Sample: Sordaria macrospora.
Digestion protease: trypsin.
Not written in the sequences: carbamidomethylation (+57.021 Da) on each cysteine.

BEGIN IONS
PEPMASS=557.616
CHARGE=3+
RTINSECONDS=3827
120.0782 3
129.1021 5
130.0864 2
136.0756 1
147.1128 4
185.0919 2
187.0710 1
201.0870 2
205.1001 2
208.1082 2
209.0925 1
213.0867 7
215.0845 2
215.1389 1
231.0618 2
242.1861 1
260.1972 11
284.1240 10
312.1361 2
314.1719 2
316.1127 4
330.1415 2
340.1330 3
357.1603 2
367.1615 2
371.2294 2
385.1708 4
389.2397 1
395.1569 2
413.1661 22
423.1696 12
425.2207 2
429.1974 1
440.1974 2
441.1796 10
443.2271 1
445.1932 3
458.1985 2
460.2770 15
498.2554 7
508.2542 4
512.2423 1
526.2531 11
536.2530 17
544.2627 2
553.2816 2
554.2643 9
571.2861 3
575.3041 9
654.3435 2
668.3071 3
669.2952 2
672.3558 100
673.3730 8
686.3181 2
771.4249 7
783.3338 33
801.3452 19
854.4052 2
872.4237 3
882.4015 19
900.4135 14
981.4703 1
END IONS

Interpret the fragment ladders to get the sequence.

Given a precursor m/z of 557.616 and a charge of 3+, the neutral mass equals 1669.826 Da.

The y series goes from the C-terminus, and its starting value is water plus a proton (19.018):
y1 147.1128: +128.0950 = K
y2 260.1972: +113.0844 = L/I
y3 389.2397: +129.0425 = E
y4 460.2770: +71.0373 = A
y5 575.3041: +115.0271 = D
y6 672.3558: +97.0517 = P
y7 771.4249: +99.0691 = V
How far from the last y ion to MH+? 899.41 = a gap that this step does not resolve

b ladder, read from the N-terminal end, beginning with a proton (1.007):
b ion 357.1603: +356.1530 = a gap that this step does not resolve
b ion 571.2861: +214.1258 = a mass that would fit L/I + T
b ion 686.3181: +115.0320 = D
b ion 801.3452: +115.0271 = D
b ion 900.4135: +99.0683 = V

Partial sequence: [gap 356.1530][gap 214.1258]DDVVPDAELK. Read L as L or I.

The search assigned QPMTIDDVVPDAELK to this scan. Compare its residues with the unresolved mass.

Gap 356.1530 -> QPM (356.152)
Gap 214.1258 -> TI (214.132)
Total: 1669.823 Da calculated, 1669.826 Da from the precursor.

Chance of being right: 99%
Assigned peaks: [(129.1021, "y1-H2O"), (130.0864, "y1-NH3"), (147.1128, "y1"), (185.0919, "internal PD-CO"), (187.0710, "internal DA"), (201.0870, "internal AE"), (208.1082, "b2-H2O"), (209.0925, "b2-NH3"), (213.0867, "internal PD"), (215.1389, "internal TI"), (231.0618, "internal DD"), (242.1861, "y2-H2O"), (260.1972, "y2"), (284.1240, "internal PDA"), (314.1719, "internal DVV"), (316.1127, "internal DAE"), (340.1330, "b3-NH3"), (357.1603, "b3"), (371.2294, "y3-H2O"), (389.2397, "y3"), (413.1661, "internal PDAE"), (429.1974, "internal DDVV"), (440.1974, "b4-H2O"), (441.1796, "b4-NH3"), (445.1932, "internal TIDD"), (460.2770, "y4"), (526.2531, "internal PDAEL"), (553.2816, "b5-H2O"), (554.2643, "b5-NH3"), (571.2861, "b5"), (575.3041, "y5"), (654.3435, "y6-H2O"), (668.3071, "b6-H2O"), (669.2952, "b6-NH3"), (672.3558, "y6"), (686.3181, "b6"), (771.4249, "y7"), (783.3338, "b7-H2O"), (801.3452, "b7"), (872.4237, "a8"), (882.4015, "b8-H2O"), (900.4135, "b8"), (981.4703, "b9-H2O")]